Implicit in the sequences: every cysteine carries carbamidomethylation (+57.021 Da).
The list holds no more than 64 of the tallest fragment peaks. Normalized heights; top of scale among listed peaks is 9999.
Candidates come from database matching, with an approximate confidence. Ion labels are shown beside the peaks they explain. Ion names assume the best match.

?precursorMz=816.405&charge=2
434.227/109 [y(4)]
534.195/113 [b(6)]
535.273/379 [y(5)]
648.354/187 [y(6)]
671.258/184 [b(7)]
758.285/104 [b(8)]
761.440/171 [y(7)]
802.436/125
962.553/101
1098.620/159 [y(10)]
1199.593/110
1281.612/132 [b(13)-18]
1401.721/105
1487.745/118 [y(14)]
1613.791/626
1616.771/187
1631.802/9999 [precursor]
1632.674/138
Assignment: SGSCAAHSLLITTEGK
Confidence: 90%
Lower-ranked matches: none close
Matched intensity: 89%
Cleavages seen: 8 of 15
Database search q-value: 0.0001
Protein: Protein RCC2 (Rcc2, Q8BK67)
Species: Mus musculus
Measured neutral mass: 1630.795 Da
Peptide ends: one end was not made by the enzyme

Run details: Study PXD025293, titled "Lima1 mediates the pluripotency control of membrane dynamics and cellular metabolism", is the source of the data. The sample originates from Mus musculus. The sample: treatment: proximity-dependent biotinylation of Lima1 interactors; extract: anti-biotin antibody enrichment of biotinylated peptides. The protease here was trypsin. The spectra were recorded on timsTOF Pro. The software merged each recognised isotope cluster into one peak at charge 1.